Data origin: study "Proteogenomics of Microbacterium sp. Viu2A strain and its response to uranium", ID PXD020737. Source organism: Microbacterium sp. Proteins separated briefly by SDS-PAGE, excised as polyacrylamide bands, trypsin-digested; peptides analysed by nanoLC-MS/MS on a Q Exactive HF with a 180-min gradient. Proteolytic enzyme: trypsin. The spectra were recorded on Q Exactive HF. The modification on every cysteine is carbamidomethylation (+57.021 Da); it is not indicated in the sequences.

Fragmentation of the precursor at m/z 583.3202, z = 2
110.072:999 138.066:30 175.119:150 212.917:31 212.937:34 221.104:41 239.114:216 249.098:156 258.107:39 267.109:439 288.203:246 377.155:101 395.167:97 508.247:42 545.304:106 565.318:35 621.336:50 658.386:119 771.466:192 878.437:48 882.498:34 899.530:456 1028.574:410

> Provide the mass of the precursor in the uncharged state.
1164.626 Da, found by subtracting 1.00728 from the m/z and multiplying the difference by 2.

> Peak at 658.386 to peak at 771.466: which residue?
The interval measures 113.080 and matches leucine or isoleucine (L/I), residue mass 113.084.

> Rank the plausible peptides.
HEQLIQEIR [very high]

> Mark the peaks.
110.072: H immonium, 175.119: y1, 239.114: a2, 249.098: b2-H2O, 258.107: internal EQ, 267.109: b2, 288.203: y2, 377.155: b3-H2O, 395.167: b3, 508.247: b4, 545.304: y4, 621.336: b5, 658.386: y5, 771.466: y6, 878.437: b7, 882.498: y7-NH3, 899.530: y7, 1028.574: y8

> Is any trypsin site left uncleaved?
It has none.

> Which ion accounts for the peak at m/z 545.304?
That's y4 at m/z 545.304, in other words the last 4 residues (QEIR), charge 1+.

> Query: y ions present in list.
y1, y2, y4, y5, y6, y7 and y8.